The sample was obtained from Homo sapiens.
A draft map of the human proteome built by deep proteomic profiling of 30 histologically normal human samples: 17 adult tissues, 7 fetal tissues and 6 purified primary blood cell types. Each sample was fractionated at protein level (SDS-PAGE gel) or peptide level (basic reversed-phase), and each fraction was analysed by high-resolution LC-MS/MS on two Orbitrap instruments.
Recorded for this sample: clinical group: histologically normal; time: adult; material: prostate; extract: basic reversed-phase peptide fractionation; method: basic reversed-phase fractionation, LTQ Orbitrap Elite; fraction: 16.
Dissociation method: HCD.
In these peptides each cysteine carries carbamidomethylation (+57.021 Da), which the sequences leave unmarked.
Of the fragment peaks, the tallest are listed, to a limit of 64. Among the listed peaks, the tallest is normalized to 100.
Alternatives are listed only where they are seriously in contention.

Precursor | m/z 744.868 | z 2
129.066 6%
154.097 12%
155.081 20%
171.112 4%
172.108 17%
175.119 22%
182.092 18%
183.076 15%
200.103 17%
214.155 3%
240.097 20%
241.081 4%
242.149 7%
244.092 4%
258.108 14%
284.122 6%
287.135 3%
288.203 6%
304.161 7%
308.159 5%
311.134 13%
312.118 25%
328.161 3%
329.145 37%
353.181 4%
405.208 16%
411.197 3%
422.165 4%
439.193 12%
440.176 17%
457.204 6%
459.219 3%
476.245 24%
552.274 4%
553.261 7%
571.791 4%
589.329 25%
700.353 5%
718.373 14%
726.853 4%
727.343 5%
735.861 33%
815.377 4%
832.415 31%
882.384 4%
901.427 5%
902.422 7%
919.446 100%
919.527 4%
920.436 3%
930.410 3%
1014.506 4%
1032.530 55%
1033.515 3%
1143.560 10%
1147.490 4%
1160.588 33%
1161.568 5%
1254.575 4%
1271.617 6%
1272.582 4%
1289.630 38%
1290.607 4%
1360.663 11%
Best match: QAEQLSNELATER (secure)
Mods: none; Chemical formula: C60H101N19O25; Intensity explained: 83%; Organism: Homo sapiens; Observed mass: 1487.721 Da; Residues whose order the peaks leave open: none
Peaks accounted for: 919.446 = y8; 1032.530 = y9; 1289.630 = y11; 329.145 = b3; 1160.588 = y10; 735.861 = precursor-H2O++; 832.415 = y7; 589.329 = y5; 312.118 = b3-NH3; 476.245 = y4; 175.119 = y1; 240.097 = int EQ-H2O; 182.092 = b2-H2O; 200.103 = b2; 440.176 = b4-NH3; 172.108 = a2; 405.208 = y3; 183.076 = b2-NH3; 258.108 = int EQ; 718.373 = y6; 311.134 = b3-H2O; 439.193 = b4-H2O; 1360.663 = y12; 1143.560 = y10-NH3; 553.261 = b5-NH3; 242.149 = int QL; 902.422 = y8-NH3; 304.161 = y2; 457.204 = b4; 1271.617 = y11-H2O; 552.274 = b5-H2O; 571.791 = y10-H2O++; 244.092 = int NE; 287.135 = y2-NH3; 459.219 = y4-NH3; 214.155 = int QL-CO